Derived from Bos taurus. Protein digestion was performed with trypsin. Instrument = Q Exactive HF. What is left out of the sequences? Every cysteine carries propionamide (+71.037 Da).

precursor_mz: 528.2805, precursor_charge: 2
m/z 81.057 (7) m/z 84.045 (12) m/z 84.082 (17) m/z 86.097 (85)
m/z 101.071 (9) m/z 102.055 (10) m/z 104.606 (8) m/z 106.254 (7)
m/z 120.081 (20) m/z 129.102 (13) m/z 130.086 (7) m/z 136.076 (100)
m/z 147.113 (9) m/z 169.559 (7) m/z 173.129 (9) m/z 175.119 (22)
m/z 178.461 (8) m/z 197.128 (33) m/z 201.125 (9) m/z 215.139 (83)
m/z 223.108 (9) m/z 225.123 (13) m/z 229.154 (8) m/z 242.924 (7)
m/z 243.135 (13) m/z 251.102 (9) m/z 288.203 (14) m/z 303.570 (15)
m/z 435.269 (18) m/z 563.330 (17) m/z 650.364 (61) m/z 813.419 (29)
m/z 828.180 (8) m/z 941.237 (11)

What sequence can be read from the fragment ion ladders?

The precursor has m/z 528.2805 and charge 2+, which gives a neutral mass of 1054.546 Da.

The y-ion series, read from the C-terminus, with a start of 19.018 (water plus a proton):
y1 175.119: +156.101 = R
y2 288.203: +113.084 = L/I
y3 435.269: +147.066 = F
y4 563.330: +128.061 = Q
y5 650.364: +87.034 = S
y6 813.419: +163.055 = Y
From: last y ion; to: whole peptide (MH+); difference: 242.13 = possibly E + L/I, or K + N

Together the steps give [gap 242.13]YSQFLR, with each open stretch written as its mass. L stands for leucine or isoleucine, which have the same mass.

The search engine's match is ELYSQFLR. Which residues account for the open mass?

- EL: calculated 242.127, observed 242.13
The peptide's calculated mass is 1054.545 Da.

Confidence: 99%
Fragment annotation: {"84.045": "immonium E-18", "86.097": "immonium L/I", "101.071": "immonium Q", "102.055": "a1", "120.081": "immonium F", "136.076": "immonium Y", "175.119": "y1", "215.139": "a2", "223.108": "internal-YS-28", "225.123": "b2-18", "243.135": "b2", "251.102": "internal-YS", "288.203": "y2", "435.269": "y3", "563.330": "y4", "650.364": "y5", "813.419": "y6"}